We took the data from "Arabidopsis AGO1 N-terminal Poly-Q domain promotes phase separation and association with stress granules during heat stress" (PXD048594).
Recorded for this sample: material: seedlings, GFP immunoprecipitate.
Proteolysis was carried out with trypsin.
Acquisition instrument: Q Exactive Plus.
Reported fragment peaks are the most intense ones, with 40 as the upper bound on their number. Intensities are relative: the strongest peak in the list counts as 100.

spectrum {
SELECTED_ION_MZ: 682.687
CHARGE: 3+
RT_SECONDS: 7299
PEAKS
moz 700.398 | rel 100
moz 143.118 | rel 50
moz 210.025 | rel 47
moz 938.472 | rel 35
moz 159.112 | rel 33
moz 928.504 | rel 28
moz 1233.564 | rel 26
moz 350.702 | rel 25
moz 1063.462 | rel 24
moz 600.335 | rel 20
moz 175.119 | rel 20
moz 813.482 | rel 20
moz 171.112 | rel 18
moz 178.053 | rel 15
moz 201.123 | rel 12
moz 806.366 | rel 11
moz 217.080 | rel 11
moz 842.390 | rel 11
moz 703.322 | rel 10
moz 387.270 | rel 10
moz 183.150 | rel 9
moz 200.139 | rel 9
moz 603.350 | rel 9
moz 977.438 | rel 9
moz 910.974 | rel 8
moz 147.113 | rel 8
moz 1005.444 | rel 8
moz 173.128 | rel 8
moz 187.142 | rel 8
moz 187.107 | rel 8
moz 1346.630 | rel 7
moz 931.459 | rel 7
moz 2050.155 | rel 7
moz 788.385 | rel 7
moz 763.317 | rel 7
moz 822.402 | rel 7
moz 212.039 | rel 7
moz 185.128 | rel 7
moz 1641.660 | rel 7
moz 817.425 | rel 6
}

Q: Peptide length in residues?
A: It has 19 residues.

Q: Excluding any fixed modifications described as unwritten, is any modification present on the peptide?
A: Yes, it bears carbamidomethylation on C9.

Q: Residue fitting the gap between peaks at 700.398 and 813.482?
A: The interval measures 113.084 and matches leucine or isoleucine (L/I), residue mass 113.084.

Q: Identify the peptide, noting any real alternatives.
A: {"AVSGRPGGC[Carbamidomethyl]YLDIPTDVLR": "99%"}

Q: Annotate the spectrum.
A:
  175.119 y1 +R
  387.270 y3 +VL
  603.350 y5 +TD
  700.398 y6 +P
  350.702 y6++
  813.482 y7 +I
  928.504 y8 +D
  788.385 y14++
  938.472 y17++ +SGR
  171.112 b2 +AV
  842.390 b9
  1005.444 b10 +Y
  1233.564 b12 +LD
  143.118 a2
  159.112 VS-CO internal
  187.107 VS internal
  217.080 TD internal

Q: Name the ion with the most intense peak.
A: m/z 700.398 is assigned as y6, that is, the last 6 residues (PTDVLR), charge 1+.

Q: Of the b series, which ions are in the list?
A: b2, b9, b10 and b12.

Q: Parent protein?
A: 2-hydroxyacyl-CoA lyase (HACL, Q9LF46), residues 156 to 174; number of other genes with the same peptide: 2.

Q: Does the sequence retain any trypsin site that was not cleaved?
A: Missed sites: 0.